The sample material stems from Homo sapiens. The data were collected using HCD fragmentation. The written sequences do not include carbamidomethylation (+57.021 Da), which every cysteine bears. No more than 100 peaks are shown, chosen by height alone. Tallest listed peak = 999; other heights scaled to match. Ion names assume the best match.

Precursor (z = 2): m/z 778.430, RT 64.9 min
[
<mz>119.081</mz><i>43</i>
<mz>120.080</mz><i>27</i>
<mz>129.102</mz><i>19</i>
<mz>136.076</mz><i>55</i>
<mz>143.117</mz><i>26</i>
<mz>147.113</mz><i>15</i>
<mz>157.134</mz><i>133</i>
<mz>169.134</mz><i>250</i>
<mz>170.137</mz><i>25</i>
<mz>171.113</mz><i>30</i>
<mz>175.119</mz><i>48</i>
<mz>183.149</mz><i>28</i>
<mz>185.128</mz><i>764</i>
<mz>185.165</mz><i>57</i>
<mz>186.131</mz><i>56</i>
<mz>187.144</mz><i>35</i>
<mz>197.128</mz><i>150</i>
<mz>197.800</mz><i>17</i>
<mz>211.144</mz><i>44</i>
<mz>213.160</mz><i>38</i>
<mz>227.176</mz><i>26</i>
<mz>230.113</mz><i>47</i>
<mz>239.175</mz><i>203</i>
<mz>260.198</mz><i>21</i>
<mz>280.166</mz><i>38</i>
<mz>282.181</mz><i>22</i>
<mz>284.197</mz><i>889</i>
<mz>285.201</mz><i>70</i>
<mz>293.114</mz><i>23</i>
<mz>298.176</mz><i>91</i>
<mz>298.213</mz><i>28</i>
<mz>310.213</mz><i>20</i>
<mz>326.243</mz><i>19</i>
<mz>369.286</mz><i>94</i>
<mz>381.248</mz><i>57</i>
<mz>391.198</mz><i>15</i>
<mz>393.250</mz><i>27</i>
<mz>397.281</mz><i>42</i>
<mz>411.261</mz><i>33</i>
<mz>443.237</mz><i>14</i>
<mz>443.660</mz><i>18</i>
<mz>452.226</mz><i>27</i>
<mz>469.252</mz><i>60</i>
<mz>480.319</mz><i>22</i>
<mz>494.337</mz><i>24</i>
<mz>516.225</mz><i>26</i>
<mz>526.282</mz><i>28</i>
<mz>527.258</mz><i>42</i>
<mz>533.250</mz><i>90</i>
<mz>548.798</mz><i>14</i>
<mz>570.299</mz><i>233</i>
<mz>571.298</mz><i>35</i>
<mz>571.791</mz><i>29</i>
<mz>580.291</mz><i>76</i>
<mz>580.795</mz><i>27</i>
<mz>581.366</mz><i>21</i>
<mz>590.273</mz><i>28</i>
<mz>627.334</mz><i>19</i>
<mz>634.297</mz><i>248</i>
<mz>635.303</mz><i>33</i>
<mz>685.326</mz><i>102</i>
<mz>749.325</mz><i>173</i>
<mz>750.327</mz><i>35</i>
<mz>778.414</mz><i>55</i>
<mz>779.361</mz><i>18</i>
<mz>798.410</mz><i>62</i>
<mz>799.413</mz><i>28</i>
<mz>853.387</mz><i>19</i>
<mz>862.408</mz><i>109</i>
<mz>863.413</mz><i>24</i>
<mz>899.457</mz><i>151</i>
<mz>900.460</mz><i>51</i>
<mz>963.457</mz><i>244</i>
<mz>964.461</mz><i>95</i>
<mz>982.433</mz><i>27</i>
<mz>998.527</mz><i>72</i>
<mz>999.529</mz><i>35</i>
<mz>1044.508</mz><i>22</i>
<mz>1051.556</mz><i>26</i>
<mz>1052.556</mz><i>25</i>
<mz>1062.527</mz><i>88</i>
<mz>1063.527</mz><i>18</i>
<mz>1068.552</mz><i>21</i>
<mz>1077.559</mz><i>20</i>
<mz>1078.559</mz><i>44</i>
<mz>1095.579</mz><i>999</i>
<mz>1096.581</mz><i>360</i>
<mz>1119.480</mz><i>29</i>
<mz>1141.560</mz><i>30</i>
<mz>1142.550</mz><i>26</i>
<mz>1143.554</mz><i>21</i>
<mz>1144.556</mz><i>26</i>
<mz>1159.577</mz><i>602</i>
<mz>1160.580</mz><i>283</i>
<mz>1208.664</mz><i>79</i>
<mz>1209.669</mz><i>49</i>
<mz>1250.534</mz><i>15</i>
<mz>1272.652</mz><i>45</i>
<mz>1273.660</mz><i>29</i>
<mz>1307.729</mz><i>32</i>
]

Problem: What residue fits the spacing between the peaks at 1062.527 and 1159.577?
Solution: Gap 97.050: proline (P), residue mass 97.053.

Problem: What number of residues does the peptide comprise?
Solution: It contains 14 residues.

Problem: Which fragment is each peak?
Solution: 175.119 y1 +R | 533.250 y4 +PM(+15.99)N | 634.297 y5 +T | 749.325 y6 +D | 862.408 y7 +L | 963.457 y8 +T | 1062.527 y9 +V | 1159.577 y10 +P | 580.291 y10^2+ | 1272.652 y11 +L | 185.128 b2 +IA | 284.197 b3 +V | 397.281 b4 +L | 494.337 b5 +P | 469.252 y4-CH4SO | 516.225 y4-NH3 | 570.299 y5-CH4SO | 685.326 y6-CH4SO | 798.410 y7-CH4SO | 899.457 y8-CH4SO | 998.527 y9-CH4SO | 1044.508 y9-H2O | 1095.579 y10-CH4SO | 1141.560 y10-H2O | 1142.550 y10-NH3 | 1208.664 y11-CH4SO | 1307.729 y12-CH4SO | 157.134 a2 | 369.286 a4 | 143.117 AV-CO internal | 169.134 PV-CO internal | 171.113 AV internal | 183.149 LP-CO internal | 185.165 VL-CO internal | 197.128 PV internal | 211.144 LP internal | 213.160 VL internal | 280.166 PVT-H2O internal | 298.176 PVT internal | 310.213 VLP internal | 381.248 AVLP internal | 411.261 LPVT internal | 627.334 PVTLDT internal | 170.137 PV-CO internal M+1 | 186.131 b2 M+1 | 285.201 b3 M+1 | 571.298 y5-CH4SO M+1 | 580.795 y10^2+ M+1 | 635.303 y5 M+1 | 750.327 y6 M+1 | 799.413 y7-CH4SO M+1 | 863.413 y7 M+1 | 900.460 y8-CH4SO M+1 | 964.461 y8 M+1 | 999.529 y9-CH4SO M+1 | 1063.527 y9 M+1 | 1096.581 y10-CH4SO M+1 | 1143.554 y10-NH3 M+1 | 1144.556 y10-NH3 M+2 | 1160.580 y10 M+1 | 1209.669 y11-CH4SO M+1 | 1273.660 y11 M+1

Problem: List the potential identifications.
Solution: IAVLPVTLDTPM(+15.99)NR, 99%

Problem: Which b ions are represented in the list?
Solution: b2, b3, b4 and b5.

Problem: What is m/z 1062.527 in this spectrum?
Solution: m/z 1062.527 represents y9, namely the last 9 residues (VTLDTPMNR), charge 1+.